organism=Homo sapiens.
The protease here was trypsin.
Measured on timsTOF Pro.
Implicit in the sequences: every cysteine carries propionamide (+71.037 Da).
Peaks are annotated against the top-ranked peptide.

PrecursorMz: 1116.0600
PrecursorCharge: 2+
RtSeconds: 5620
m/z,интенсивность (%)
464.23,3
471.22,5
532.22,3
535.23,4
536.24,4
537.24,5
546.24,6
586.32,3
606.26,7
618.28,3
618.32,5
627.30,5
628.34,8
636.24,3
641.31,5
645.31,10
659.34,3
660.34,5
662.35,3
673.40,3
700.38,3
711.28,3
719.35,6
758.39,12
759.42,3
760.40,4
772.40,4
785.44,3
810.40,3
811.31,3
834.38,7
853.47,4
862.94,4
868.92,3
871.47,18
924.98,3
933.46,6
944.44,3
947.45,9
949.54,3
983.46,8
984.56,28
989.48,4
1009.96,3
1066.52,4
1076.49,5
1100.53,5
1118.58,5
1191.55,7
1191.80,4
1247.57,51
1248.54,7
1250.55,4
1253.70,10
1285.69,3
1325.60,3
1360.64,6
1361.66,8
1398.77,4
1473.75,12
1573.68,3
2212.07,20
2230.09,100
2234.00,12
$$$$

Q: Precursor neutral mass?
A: 2230.105 Da, found by subtracting 1.00728 from the m/z and multiplying the difference by 2.

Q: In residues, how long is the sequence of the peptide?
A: 20 residues.

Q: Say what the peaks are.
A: 535.23: y4, 606.26: y5 +A, 719.35: y6 +L, 834.38: y7 +D, 947.45: y8 +L, 1076.49: y9 +E, 1247.57: y11 +GN, 1360.64: y12 +I, 1473.75: y13 +L, 1066.52: y19^2+, 532.22: b5, 645.31: b6 +L, 758.39: b7 +I, 871.47: b8 +L, 984.56: b9 +I, 627.30: b6-18, 853.47: b8-18, 1361.66: y12 M+1

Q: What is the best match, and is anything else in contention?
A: {"VTSEDLILIGNELDLACGER": "near certain"}

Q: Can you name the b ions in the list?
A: b5, b6, b7, b8 and b9.

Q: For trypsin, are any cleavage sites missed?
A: None.

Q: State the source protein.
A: Large ribosomal subunit protein bL21m (MRPL21, Q7Z2W9), residues 108 to 127.

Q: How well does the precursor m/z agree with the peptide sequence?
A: Referenced to the computed m/z of 1116.0648, the error is -4.3 ppm.